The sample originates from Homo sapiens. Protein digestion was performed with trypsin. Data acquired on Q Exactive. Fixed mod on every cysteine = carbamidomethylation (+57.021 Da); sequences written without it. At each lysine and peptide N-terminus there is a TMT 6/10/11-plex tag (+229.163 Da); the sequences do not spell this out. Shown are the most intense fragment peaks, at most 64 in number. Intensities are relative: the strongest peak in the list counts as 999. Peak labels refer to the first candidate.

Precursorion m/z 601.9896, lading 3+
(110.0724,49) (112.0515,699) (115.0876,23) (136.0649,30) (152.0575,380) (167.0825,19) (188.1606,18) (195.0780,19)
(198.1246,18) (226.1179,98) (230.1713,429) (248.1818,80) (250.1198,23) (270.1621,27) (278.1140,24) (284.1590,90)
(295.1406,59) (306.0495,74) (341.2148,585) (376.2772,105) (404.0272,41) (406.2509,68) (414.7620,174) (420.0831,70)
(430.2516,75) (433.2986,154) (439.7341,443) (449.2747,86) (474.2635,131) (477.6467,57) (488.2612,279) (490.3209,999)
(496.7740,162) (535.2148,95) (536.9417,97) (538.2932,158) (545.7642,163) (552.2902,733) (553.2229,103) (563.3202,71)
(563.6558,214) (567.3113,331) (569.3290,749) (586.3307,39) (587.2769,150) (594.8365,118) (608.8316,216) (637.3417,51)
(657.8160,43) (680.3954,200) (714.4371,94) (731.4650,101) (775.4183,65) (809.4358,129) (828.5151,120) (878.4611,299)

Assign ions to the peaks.
  376.2772 y1
  433.2986 y2
  490.3209 y3
  731.4650 y5
  828.5151 y6
  414.7620 y6 2+
  430.2516 b2
  567.3113 b3
  284.1590 b3 2+
  680.3954 b4
  809.4358 b5
  657.8160 b9 2+
  714.4371 y5-NH3
  406.2509 y6-NH3 2+
  449.2747 y7-H3PO4 2+
  878.4611 b6-H3PO4
  439.7341 b6-H3PO4 2+
  488.2612 b7-H3PO4 2+
  552.2902 b8-H3PO4 2+
  608.8316 b9-H3PO4 2+
  637.3417 b10-H3PO4 2+
  569.3290 p-H3PO4 3+
  198.1246 internal PQ-CO
  226.1179 internal PQ
  110.0724 immonium H
  230.1713 intact tag

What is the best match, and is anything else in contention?
AEHLES(ph)PQLGGK
Assignment confidence: 0.99
Close rivals: nothing close

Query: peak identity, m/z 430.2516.
Peak at m/z 430.2516, assigned b2: the first 2 residues (AE), charge 1+.